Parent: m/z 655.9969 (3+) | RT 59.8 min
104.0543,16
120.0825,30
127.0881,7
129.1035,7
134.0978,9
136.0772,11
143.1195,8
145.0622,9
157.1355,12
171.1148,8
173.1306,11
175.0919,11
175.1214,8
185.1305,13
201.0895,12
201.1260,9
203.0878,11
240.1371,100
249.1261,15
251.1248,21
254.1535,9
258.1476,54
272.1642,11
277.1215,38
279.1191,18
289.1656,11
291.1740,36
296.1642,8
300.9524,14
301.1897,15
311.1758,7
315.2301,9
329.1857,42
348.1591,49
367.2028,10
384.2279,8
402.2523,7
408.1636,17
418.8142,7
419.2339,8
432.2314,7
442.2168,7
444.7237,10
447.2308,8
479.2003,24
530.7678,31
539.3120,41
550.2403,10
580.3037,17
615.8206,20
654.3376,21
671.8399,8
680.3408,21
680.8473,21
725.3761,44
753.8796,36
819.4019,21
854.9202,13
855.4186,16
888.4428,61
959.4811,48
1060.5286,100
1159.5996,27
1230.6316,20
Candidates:
  GSLAMFEAVTAYADHLNR: very high, 99%
Modifications: none
Mass error: +13.9 ppm
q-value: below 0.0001
Observed mass: 1964.969 Da
Order not shown by the fragments: G1-S2
Matched peaks:
- 175.1214: y1
- 289.1656: y2
- 402.2523: y3
- 539.3120: y4
- 654.3376: y5
- 725.3761: y6
- 888.4428: y7
- 444.7237: y7^2
- 959.4811: y8
- 1060.5286: y9
- 530.7678: y9^2
- 1159.5996: y10
- 580.3037: y10^2
- 1230.6316: y11
- 615.8206: y11^2
- 680.3408: y12^2
- 753.8796: y13^2
- 819.4019: y14^2
- 854.9202: y15^2
- 145.0622: b2
- 258.1476: b3
- 329.1857: b4
- 240.1371: b3-H2O
- 311.1758: b4-H2O
- 442.2168: b5-H2O
- 301.1897: a4
- 143.1195: int. AV-CO
- 157.1355: int. LA-CO
- 171.1148: int. AV
- 173.1306: int. SL-CO
- 175.0919: int. AM-CO
- 185.1305: int. LA
- 201.0895: int. EA
- 201.1260: int. SL
- 203.0878: int. AM
- 249.1261: int. FE-CO
- 251.1248: int. MF-CO
- 254.1535: int. SLA-H2O
- 272.1642: int. SLA
- 277.1215: int. FE
- 279.1191: int. MF
- 348.1591: int. FEA
- 408.1636: int. MFE
- 447.2308: int. FEAV
- 479.2003: int. AMFE
- 104.0543: M immonium
- 120.0825: F immonium
- 136.0772: Y immonium
- 680.8473: y12^2 13C
- 855.4186: y15^2 13C

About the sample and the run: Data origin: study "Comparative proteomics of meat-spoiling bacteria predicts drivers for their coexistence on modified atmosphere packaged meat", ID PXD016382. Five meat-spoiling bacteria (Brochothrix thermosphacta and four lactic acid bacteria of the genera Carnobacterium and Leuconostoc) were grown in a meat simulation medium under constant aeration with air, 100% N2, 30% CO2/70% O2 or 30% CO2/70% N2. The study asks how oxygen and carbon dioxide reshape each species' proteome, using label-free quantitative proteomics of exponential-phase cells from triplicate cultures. Sample conditions: material: bacterial cells; medium: meat simulation medium; time: exponential growth phase. Digestion: trypsin. The fragmentation method was HCD, and the measurements were made on Q Exactive HF-X.